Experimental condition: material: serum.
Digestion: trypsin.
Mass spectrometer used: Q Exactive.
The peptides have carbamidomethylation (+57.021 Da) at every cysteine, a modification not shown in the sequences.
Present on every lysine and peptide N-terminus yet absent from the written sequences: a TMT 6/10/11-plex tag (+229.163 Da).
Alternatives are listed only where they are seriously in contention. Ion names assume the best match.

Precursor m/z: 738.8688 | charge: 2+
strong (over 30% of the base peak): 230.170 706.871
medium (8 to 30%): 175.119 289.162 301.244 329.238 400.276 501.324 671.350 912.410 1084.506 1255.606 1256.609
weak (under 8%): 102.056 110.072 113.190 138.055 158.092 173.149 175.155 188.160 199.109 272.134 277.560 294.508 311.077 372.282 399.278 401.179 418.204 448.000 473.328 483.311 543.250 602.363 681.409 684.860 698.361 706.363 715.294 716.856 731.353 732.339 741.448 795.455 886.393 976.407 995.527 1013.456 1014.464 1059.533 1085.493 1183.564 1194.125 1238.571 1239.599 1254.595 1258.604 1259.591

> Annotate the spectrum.
175.119 (y1+ +R) | 289.162 (y2+ +N) | 418.204 (y3+ +E) | 976.407 (y8+) | 329.238 (b1+ +V) | 400.276 (b2+ +A) | 501.324 (b3+ +T) | 1059.533 (b8+) | 158.092 (y1-NH3+) | 272.134 (y2-NH3+) | 401.179 (y3-NH3+) | 715.294 (y6-NH3+) | 912.410 (y8-CH4SO+) | 1084.506 (y10-CH4SO+) | 483.311 (b3-H2O+) | 681.409 (b5-CH4SO+) | 795.455 (b6-CH4SO+) | 301.244 (a1+) | 372.282 (a2+) | 473.328 (a3+) | 706.871 (precursor-CH4SO++) | 102.056 (Imm-E) | 230.170 (intact tag)

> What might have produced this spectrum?
VATPM[+15.9949]NAEENR
Confidence in the match: 0.99

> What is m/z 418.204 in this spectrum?
m/z 418.204 is assigned as y3+, that is, the last 3 residues (ENR), charge 1+.

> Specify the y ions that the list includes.
y1, y2, y3 and y8.